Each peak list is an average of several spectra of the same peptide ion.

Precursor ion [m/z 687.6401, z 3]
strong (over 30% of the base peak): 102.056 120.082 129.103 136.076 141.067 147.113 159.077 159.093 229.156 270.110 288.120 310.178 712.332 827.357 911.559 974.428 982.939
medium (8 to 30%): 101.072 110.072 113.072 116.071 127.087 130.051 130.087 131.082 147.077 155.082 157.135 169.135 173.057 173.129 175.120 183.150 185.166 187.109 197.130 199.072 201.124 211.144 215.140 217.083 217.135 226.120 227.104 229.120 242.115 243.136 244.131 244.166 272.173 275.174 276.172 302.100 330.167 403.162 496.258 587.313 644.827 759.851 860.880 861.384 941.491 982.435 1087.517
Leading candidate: PGWSDDDDSAHRLGEFTR (confidence 90%)
PTMs: none
Formula: C87H125N27O32
Calculated mass: 2059.8984 Da
Matched intensity: 26%
Protein: Pyruvate formate-lyase 1-activating enzyme (pflA, P0A9N4)
Taxon: Escherichia coli
Residues whose order the peaks leave open: S4-D5, S9-T17
Matched peaks: 120.082 imm(F), 159.093 imm(W), 102.056 imm(E), 982.939 y17++ iso1, 587.313 y10++, 861.384 y15++ iso1, 175.120 y1, 155.082 b2, 110.072 imm(H), 860.880 y15++, 982.435 y17++, 127.087 a2, 644.827 y11++, 759.851 y13++

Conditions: Material from Escherichia coli was analysed. Fragmentation = HCD.